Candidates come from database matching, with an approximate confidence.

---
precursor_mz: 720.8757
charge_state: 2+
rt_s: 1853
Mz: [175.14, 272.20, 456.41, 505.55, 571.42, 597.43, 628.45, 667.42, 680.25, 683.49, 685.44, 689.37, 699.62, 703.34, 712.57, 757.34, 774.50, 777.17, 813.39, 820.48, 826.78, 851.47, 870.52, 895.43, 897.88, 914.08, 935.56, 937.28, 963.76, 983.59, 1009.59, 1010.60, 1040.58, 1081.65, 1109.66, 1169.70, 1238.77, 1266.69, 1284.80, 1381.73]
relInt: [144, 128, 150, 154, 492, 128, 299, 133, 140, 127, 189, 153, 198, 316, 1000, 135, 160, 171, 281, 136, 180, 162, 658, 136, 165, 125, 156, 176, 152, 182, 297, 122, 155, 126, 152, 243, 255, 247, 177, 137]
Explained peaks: 175.14 = y1 | 571.42 = y5 | 628.45 = y6 | 757.34 = y7 | 870.52 = y8 | 1169.70 = y11 | 1284.80 = y12 | 272.20 = b2 | 456.41 = b4 | 813.39 = b7 | 983.59 = b9 | 1040.58 = b10 | 1266.69 = b12 | 1081.65 = y10-NH3 | 667.42 = b6-NH3 | 1109.66 = a11
Ranked matches:
1) RDALDIEGLGPER (0.99)
Modifications: none
Elemental formula: C60H101N19O22
Bonds covered: 10 of 12
Precursor neutral mass: 1439.737 Da
Stretches of unproven order: A3-L4, P11-E12

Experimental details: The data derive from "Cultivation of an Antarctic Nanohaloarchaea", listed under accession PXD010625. The sample: run type: fraction series; organism: Candidatus Nanohaloarchaeum antarcticus with Halorubrum lacusprofundi (enrichment co-culture); material: cells (whole cell protein extract); extract: SDS-PAGE gel slice, in-gel trypsin digest; fraction: gel slice 95-175 kDa. Digested with trypsin. Acquired on Orbitrap Fusion Lumos. Expect fragment mass errors of up to 0.5 m/z.